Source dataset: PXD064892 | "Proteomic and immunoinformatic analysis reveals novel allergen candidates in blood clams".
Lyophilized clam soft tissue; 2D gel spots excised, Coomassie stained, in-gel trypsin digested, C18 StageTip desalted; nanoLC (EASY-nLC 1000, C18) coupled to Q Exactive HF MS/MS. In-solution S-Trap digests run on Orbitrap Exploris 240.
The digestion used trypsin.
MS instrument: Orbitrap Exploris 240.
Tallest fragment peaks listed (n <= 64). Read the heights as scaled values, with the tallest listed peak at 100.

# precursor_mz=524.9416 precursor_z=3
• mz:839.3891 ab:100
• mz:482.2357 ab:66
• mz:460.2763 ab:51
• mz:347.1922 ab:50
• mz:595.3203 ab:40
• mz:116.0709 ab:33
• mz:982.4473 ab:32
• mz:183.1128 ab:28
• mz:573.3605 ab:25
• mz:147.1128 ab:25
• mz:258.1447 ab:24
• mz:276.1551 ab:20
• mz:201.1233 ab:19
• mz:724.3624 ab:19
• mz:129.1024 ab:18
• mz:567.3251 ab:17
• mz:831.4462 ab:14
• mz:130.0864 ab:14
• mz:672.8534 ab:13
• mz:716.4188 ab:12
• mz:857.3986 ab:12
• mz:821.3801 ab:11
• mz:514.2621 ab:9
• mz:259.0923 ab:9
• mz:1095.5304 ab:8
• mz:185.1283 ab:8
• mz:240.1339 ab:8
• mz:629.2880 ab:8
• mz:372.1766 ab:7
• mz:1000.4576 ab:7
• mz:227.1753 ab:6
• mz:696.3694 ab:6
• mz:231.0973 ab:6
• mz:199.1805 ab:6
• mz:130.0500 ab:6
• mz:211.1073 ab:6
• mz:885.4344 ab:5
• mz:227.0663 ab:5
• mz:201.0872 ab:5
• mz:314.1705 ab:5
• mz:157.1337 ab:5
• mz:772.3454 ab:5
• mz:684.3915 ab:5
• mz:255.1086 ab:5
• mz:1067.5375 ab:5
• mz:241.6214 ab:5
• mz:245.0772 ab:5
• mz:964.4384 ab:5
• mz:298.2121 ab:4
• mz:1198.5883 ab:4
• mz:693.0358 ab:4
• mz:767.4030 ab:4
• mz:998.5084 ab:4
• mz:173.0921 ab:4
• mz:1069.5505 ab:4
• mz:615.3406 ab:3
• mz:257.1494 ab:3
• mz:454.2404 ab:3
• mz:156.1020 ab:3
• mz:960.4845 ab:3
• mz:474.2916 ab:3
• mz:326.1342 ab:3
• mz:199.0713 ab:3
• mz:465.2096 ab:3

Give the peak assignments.
y1 +K (147.11), y2 +E (276.16), y3 +A (347.19), y4 +L (460.28), y5 +L (573.36), y6 +E(+14.02) (716.42), y7 +D (831.45), y8 +E (960.48), y10++ +RL (615.34), y11++ +D (672.85), b7 (857.40), b8 +E(+14.02) (1000.46), y1-H2O (129.10), y1-NH3 (130.09), y2-H2O (258.14), b2-H2O (211.11), b3-H2O (326.13), b4-H2O (482.24), b4-H2O++ (241.62), b5-H2O (595.32), b6-H2O (724.36), b7-H2O (839.39), b8-H2O (982.45), b9-H2O (1095.53), a2 (201.12), int LA-CO (157.13), int AE-CO (173.09), int LA (185.13), int LL-CO (199.18), int AE (201.09), int ED-H2O (227.07), int LL (227.18), int DE(+14.02)-CO (231.10), int ED (245.08), int E(+14.02)L (257.15), int DE(+14.02) (259.09), int LLA (298.21), int LAE (314.17), int DE(+14.02)L (372.18), int DRLE (514.26)

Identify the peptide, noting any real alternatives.
EVDRLEDE(+14.02)LLAEK
Est. probability: 90%
Also possible: none close

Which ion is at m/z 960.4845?
It is y8 at m/z 960.4845: the last 8 residues (EDELLAEK), charge 1+.

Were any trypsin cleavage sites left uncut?
The number of missed sites is 1: after R4.

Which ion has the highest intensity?
The identity of the m/z 839.3891 peak is b7-H2O: the first 7 residues (EVDRLED), charge 1+ after loss of water.

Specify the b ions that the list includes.
b7 and b8.